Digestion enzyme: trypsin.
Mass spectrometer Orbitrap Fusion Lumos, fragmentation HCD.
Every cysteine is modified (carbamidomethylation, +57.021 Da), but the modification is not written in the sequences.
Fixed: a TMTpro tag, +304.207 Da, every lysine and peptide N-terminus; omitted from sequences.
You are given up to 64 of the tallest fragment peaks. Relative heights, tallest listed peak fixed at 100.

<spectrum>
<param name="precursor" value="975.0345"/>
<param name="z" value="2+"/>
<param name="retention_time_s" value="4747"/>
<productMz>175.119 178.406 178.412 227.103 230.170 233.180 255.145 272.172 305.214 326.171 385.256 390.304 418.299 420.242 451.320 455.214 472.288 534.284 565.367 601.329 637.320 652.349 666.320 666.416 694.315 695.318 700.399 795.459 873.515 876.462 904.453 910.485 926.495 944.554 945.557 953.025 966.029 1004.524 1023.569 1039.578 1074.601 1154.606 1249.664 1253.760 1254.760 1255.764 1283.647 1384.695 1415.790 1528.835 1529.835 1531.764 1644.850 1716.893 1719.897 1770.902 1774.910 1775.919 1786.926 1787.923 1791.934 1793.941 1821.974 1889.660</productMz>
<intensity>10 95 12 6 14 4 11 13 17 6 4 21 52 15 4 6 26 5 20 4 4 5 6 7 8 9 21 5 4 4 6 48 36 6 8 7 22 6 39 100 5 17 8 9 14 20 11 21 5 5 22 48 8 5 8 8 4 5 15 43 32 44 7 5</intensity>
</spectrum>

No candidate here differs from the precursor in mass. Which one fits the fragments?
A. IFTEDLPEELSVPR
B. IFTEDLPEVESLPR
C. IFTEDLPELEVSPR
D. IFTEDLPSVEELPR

(B)
Matched fragment ions of the b and y series: 17 for A, 19 for B, 17 for C and 16 for D.

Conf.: almost certain
Explained peaks: 1039.578 (y9), 418.299 (b1), 1531.764 (y13), 910.485 (b5), 1023.569 (b6), 926.495 (y8), 472.288 (y4), 966.029 (parent-H2O(2+)), 700.399 (y6), 1384.695 (y12), 390.304 (a1), 565.367 (b2), 1154.606 (y10), 305.214 (cleaved tag), 272.172 (y2), 1283.647 (y11), 255.145 (y2-NH3), 175.119 (y1), 1249.664 (b8), 666.416 (b3), 227.103 (int. PE), 455.214 (int. EDLP), 326.171 (int. DLP), 795.459 (b4), 601.329 (y5), 385.256 (y3)